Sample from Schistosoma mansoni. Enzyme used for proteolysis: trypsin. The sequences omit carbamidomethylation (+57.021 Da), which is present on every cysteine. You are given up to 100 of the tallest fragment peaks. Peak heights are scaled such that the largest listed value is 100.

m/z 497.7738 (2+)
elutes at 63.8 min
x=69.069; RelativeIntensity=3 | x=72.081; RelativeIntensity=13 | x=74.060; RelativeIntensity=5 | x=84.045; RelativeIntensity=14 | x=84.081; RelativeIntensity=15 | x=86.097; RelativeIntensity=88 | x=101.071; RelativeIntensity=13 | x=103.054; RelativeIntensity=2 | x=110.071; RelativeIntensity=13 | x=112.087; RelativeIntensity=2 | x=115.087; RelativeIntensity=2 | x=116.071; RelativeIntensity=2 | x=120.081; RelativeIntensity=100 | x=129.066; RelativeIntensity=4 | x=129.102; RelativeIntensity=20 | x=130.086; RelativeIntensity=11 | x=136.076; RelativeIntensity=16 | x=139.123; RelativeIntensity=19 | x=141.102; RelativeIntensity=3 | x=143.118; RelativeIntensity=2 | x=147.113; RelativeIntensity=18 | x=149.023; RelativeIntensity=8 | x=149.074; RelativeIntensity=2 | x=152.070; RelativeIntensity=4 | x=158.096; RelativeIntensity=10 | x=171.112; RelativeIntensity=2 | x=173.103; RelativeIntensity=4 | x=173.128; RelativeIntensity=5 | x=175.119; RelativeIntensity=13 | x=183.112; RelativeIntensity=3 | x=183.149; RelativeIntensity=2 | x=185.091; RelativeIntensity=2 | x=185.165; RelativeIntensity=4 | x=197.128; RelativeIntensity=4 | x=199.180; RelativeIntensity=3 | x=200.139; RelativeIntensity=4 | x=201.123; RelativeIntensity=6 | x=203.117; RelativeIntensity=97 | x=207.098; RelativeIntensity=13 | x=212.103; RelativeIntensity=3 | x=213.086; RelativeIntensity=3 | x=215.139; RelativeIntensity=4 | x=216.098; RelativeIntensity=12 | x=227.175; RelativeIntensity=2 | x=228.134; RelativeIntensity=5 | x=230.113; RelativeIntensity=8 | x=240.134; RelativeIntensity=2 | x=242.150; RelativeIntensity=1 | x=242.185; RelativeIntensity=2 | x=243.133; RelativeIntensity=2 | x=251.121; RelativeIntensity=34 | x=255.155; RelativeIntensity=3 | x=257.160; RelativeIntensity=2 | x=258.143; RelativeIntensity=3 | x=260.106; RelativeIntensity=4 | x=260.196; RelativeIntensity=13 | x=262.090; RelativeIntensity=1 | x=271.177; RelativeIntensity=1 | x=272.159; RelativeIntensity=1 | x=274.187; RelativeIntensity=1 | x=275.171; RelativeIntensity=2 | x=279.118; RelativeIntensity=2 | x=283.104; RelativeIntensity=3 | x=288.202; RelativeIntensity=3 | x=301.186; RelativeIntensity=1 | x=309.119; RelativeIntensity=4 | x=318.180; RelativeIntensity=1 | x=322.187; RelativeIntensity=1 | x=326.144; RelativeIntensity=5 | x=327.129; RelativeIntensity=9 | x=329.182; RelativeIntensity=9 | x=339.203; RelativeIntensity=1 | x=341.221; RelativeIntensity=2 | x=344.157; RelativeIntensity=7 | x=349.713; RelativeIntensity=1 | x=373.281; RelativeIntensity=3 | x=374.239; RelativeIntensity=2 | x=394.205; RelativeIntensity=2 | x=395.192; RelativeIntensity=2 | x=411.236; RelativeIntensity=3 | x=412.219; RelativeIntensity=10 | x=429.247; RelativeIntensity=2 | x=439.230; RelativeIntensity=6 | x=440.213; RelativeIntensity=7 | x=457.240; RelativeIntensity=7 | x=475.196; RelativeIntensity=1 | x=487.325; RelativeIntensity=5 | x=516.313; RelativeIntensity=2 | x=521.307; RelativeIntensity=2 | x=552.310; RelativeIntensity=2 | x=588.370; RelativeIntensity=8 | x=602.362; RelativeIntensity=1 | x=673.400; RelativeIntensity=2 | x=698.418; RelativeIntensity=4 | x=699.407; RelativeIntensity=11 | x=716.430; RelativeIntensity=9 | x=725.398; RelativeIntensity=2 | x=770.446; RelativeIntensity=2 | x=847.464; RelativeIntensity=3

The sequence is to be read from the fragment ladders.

Neutral precursor mass: 993.533 Da, from m/z 497.7738 at charge 2+.

The y series is read from the C-terminus and starts from water plus a proton (19.018):
y1 147.113: +128.095 = K
y2 260.196: +113.083 = L/I
y3 373.281: +113.085 = L/I
y4 487.325: +114.044 = N
y5 588.370: +101.045 = T
y6 716.430: +128.060 = Q
y7 847.464: +131.034 = M
MH+ exceeds the last y ion by 147.08, corresponding to F

Calculated mass 993.532 Da; matched peptide FMQTNILK. The ladders do not distinguish L from I.

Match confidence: very high
Assigned peaks: {"immonium T": 74.06, "immonium Q-NH3": 84.05, "immonium K-NH3": 84.08, "immonium L/I": 86.10, "immonium Q": 101.07, "immonium F": 120.08, "y1-H2O": 129.10, "y1-NH3": 130.09, "y1": 147.11, "y2-H2O": 242.19, "a2": 251.12, "y2": 260.20, "b2": 279.12, "internal QTN-H2O": 326.14, "internal TNI": 329.18, "internal NIL": 341.22, "internal QTN": 344.16, "y6-H2O++": 349.71, "y3": 373.28, "internal QTNI": 457.24, "internal MQTN": 475.20, "y4": 487.33, "y5": 588.37, "y6-H2O": 698.42, "y6-NH3": 699.41, "y6": 716.43, "y7": 847.46}